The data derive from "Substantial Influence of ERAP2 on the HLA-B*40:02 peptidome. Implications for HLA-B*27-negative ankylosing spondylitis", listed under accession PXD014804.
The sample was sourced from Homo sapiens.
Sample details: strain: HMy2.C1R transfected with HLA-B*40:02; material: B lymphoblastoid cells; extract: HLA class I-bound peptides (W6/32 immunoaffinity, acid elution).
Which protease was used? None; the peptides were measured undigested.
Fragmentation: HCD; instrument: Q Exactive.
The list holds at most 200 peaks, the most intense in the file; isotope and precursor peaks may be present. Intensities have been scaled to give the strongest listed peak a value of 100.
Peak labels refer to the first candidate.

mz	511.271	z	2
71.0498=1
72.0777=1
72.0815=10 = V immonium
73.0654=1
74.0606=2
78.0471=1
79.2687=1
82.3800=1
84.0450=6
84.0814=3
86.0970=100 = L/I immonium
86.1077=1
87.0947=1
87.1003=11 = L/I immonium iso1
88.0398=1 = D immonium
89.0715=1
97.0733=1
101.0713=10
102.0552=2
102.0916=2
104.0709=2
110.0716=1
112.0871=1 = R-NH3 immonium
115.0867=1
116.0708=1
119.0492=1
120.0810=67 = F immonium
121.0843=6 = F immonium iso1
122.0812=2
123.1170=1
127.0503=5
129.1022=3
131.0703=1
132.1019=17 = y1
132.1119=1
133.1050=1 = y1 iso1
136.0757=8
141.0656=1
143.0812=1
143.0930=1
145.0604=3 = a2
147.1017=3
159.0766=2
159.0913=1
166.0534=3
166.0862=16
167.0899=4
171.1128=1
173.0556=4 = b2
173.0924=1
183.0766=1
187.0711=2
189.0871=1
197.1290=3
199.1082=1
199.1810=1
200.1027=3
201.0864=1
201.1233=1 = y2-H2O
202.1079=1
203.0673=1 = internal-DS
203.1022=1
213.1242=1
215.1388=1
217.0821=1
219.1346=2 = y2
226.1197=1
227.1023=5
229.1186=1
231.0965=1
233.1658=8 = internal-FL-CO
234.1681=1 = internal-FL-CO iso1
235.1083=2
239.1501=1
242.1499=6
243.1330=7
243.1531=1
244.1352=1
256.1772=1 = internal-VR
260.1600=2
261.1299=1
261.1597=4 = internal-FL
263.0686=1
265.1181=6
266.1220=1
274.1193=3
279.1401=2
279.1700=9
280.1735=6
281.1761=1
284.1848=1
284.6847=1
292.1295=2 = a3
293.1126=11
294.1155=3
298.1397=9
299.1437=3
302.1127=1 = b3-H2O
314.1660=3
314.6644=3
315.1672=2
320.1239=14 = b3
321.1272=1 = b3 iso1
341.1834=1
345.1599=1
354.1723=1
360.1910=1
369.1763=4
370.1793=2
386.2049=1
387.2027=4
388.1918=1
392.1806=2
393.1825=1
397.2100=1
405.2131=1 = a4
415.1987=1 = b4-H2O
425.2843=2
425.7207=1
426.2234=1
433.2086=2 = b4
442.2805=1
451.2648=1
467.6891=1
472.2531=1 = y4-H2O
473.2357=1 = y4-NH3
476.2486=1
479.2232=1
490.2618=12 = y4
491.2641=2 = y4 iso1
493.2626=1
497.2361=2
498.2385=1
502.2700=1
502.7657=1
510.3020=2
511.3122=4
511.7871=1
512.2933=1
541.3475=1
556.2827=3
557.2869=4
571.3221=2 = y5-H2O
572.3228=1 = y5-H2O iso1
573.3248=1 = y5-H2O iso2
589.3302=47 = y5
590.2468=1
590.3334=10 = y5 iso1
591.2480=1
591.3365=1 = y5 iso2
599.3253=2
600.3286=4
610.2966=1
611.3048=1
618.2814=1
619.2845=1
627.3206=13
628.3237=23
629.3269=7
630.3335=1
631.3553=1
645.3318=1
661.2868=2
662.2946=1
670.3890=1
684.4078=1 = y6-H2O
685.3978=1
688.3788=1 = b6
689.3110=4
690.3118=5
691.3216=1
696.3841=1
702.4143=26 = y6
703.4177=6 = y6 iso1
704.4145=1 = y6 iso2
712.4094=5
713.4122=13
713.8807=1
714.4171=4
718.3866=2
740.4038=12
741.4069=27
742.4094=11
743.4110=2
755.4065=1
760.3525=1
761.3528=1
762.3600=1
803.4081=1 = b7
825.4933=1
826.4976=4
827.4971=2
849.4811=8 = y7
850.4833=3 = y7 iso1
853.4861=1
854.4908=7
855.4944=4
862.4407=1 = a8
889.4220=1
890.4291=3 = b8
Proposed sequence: GDFLVRDSL - secure, 99%
Backbone bonds with an ion: 7 of 8; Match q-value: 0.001; Source protein: Breast cancer anti-estrogen resistance protein 3 (BCAR3, O75815); Protein positions: 172-180; Species: Homo sapiens; Observed mass: 1020.527 Da